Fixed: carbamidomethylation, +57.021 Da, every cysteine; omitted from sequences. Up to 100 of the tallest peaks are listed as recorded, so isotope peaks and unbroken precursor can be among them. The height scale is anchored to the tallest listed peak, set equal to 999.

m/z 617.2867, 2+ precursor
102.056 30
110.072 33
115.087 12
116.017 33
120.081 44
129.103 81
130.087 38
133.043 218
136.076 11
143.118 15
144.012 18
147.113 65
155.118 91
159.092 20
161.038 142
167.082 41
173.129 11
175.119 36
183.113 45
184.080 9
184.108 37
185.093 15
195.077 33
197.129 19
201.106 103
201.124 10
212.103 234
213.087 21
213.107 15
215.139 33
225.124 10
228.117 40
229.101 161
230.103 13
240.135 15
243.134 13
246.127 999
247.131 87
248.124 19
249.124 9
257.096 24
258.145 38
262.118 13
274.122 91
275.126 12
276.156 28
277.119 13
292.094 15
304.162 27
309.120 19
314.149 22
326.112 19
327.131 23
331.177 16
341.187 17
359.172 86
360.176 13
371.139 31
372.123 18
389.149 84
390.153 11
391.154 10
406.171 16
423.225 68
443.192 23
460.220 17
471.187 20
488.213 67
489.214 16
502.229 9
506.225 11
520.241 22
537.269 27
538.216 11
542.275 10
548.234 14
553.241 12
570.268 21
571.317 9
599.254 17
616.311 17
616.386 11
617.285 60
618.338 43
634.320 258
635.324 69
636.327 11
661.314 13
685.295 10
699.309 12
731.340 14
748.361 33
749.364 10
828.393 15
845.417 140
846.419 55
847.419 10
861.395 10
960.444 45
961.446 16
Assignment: CIDPNPNFEK (90%)
Modifications: only the fixed ones; Monoisotopic mass: 1232.5496 Da; Mass error: +7.5 ppm; Taxon: Homo sapiens; Precursor neutral mass: 1232.559 Da
Fragment matches: {"102.056": "immonium E", "120.081": "immonium F", "129.103": "y1-H2O", "130.087": "y1-NH3", "133.043": "a1", "147.113": "y1", "184.108": "internal PN-CO", "185.093": "internal DP-CO", "212.103": "internal PN", "213.087": "internal DP", "213.107": "internal PN iso1", "246.127": "a2", "247.131": "a2 iso1", "249.124": "internal FE-CO", "258.145": "y2-H2O", "262.118": "internal NF", "274.122": "b2", "275.126": "b2 iso1", "276.156": "y2", "277.119": "internal FE", "327.131": "internal DPN", "359.172": "internal PNF", "360.176": "internal PNF iso1", "371.139": "b3-H2O", "389.149": "b3", "390.153": "b3 iso1", "423.225": "y3", "488.213": "internal PNFE", "489.214": "internal PNFE iso1", "520.241": "y4-NH3", "537.269": "y4", "570.268": "internal PNPNF", "617.285": "precursor++", "634.320": "y5", "635.324": "y5 iso1", "636.327": "y5 iso2", "699.309": "internal PNPNFE", "731.340": "y6-NH3", "748.361": "y6", "749.364": "y6 iso1", "828.393": "y7-NH3", "845.417": "y7", "846.419": "y7 iso1", "847.419": "y7 iso2", "960.444": "y8", "961.446": "y8 iso1"}

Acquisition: The sample under study is from Homo sapiens. Sample conditions: material: liver tissue; method: LC-MS/MS, Q Exactive HF. Fragmentation was done with HCD.